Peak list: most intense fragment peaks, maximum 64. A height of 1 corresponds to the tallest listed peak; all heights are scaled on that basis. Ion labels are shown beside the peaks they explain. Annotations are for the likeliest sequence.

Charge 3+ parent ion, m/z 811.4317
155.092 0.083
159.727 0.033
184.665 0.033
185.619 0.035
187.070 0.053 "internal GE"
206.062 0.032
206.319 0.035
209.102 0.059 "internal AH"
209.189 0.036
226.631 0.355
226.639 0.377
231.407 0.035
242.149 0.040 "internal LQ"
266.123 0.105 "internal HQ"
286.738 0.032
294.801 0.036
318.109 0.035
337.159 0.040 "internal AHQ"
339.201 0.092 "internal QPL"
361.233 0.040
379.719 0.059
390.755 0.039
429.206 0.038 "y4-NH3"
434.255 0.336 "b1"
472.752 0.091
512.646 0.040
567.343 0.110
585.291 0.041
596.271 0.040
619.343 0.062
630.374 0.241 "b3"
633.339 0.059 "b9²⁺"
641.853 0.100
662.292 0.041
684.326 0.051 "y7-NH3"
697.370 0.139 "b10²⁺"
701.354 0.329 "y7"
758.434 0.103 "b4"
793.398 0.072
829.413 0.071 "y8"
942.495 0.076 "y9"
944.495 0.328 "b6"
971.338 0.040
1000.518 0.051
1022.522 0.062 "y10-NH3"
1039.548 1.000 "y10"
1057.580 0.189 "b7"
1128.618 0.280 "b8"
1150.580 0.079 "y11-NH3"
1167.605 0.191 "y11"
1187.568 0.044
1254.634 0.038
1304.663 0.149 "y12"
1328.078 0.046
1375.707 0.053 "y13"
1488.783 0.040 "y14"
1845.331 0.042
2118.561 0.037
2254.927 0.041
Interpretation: (tmtpro)-EPVQGEIAHQPLQPTGPSSR, secure, 99%
Molecular formula: C99[13C]7H171N29[15N]2O34
Calculated mass: 2431.2780 Da
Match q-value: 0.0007
Protein's organism: Mus musculus
Order not fixed by the main ion series: P2-V3, G5-E6, P14-R20

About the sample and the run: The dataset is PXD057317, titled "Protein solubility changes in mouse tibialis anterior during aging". The sample analysed here came from Mus musculus. The study examines age-related changes in protein solubility (the insoluble proteome) in mouse tibialis anterior muscle. Soluble and insoluble tissue fractions from mice of different ages were labelled with 18-plex TMT, pooled, and fractionated before LC-MS/MS. The sample: material: tibialis anterior muscle; fraction: 42. Digestion enzyme: trypsin. Mass spectrometer Orbitrap Exploris 480, fragmentation HCD.